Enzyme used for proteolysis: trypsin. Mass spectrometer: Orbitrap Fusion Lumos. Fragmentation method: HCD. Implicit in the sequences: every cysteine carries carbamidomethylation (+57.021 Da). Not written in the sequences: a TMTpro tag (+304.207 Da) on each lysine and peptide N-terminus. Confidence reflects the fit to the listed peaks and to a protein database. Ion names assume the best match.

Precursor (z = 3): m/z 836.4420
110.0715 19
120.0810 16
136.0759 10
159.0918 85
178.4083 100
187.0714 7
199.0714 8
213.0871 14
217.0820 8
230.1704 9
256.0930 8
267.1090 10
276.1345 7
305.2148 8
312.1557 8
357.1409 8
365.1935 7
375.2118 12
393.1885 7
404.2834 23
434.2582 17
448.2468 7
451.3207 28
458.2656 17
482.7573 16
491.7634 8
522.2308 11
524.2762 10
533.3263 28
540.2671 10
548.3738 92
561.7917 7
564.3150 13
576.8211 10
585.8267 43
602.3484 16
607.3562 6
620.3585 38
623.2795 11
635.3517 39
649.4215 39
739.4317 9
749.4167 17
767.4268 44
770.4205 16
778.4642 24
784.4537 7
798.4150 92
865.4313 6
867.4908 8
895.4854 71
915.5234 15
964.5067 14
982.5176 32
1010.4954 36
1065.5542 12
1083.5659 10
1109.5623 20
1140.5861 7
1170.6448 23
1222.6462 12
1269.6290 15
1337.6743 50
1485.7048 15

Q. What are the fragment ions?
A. [(451.3207, "y1"), (548.3738, "y2"), (649.4215, "y3"), (778.4642, "y4"), (915.5234, "y5"), (458.2656, "y5²⁺"), (1170.6448, "y8"), (585.8267, "y8²⁺"), (749.4167, "y11²⁺"), (404.2834, "b1"), (564.3150, "b2"), (635.3517, "b3"), (798.4150, "b4"), (1010.4954, "b6"), (1109.5623, "b7"), (1222.6462, "b8"), (1337.6743, "b9"), (865.4313, "b13²⁺"), (576.8211, "y8-H2O²⁺"), (607.3562, "a3"), (770.4205, "a4"), (213.0871, "int PD"), (267.1090, "int HE"), (312.1557, "int PDV"), (393.1885, "int PSAH"), (522.2308, "int PSAHE"), (540.2671, "int PDVID"), (623.2795, "int PSAHET"), (110.0715, "H immonium"), (136.0759, "Y immonium"), (305.2148, "tag ion")]

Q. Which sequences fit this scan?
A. VCAYPDVIDPSAHETPK
Confidence: 0.99

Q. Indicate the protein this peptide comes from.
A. WD repeat-containing protein 47 (WDR47, O94967), residues 632 to 648.

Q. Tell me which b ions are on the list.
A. b1, b2, b3, b4, b6, b7, b8, b9 and b13.

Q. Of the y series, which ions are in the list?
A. y1, y2, y3, y4, y5, y8 and y11.

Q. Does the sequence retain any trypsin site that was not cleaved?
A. Missed sites: 0.